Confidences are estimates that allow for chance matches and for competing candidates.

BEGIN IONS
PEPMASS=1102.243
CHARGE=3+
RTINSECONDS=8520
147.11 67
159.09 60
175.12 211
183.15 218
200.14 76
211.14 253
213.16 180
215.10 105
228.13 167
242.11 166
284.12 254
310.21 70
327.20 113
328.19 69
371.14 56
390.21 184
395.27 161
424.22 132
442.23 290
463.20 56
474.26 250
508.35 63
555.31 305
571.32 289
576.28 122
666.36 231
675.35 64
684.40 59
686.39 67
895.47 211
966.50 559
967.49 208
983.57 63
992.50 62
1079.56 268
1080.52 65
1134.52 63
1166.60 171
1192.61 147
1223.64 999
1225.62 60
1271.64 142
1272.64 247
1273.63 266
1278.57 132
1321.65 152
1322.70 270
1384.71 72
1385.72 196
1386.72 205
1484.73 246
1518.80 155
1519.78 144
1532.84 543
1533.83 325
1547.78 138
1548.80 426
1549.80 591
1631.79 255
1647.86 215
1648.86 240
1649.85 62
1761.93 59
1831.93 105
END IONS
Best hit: VLLSIC(cam)SLLTDC(cam)NPADPLVGSIATQYLTNR
Est. probability: 0.90
PTMs: carbamidomethylation on C6 and carbamidomethylation on C12; Theoretical neutral mass: 3303.6843 Da; Intensity explained: 40%; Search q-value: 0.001; Protein: Ubiquitin-conjugating enzyme E2 E3 (UBE2E3, Q969T4); Position in protein: 162-191; Organism: Homo sapiens; Residues the ladder does not order: V1-L2, L3-C6, S7-A15, P17-L18, T24-Q25, Y26-L27, T28-N29
Fragment ions: 175.12 y1; 213.16 b2; 284.12 internal PAD; 310.21 internal PLV; 390.21 y3; 395.27 b4-H2O; 508.35 b5-H2O; 666.36 y5; 686.39 b6; 895.47 y7; 966.50 y8; 1079.56 y9; 1166.60 y10; 1223.64 y11; 1322.70 y12; 1532.84 y14; 1647.86 y15; 1648.86 y15 13C

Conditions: Sample organism: Homo sapiens. Conditions of this sample: material: primary meningeal cells; extract: tryptic digest, total proteome. The proteins had been digested by trypsin. The mass spectrometer used for acquisition was Q Exactive HF.